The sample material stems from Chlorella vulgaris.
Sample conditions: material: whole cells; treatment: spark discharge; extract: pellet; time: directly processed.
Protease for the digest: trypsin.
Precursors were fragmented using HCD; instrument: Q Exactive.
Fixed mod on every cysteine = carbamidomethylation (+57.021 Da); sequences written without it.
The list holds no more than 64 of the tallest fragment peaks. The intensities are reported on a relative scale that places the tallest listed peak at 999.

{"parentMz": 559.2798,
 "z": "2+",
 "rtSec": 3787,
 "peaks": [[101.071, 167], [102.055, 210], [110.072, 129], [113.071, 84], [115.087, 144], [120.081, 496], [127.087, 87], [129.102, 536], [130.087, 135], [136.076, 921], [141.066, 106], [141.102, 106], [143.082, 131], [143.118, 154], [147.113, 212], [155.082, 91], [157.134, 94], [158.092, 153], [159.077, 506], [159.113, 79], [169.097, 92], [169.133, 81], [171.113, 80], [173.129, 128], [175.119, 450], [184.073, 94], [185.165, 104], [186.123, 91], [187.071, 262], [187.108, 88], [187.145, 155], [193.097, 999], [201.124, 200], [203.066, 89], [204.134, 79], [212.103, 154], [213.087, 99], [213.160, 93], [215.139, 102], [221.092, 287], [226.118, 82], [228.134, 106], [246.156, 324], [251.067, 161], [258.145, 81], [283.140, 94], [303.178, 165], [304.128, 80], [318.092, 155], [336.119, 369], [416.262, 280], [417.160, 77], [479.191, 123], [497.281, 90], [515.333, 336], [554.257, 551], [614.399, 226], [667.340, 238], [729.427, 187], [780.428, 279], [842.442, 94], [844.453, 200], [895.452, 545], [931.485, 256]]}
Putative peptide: N[Deamidated]ASDDVVLGAR
Match confidence: 0.95
Competing matches: none close
Modifications: deamidation on N1; Theoretical neutral mass: 1116.5411 Da; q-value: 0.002; Protein match: Uncharacterized protein (D9Q98_008985, A0A9D4TGZ0); Taxon: Chlorella vulgaris; Order taken from the database: N1-A2
Fragment ions:
y1-NH3 158.092
a2 159.077
y1 175.119
b2 187.071
y2 246.156
y3 303.178
internal SDD 318.092
y4 416.262
internal SDDV 417.160
y5 515.333
y6 614.399
y7 729.427
y8 844.453
y9 931.485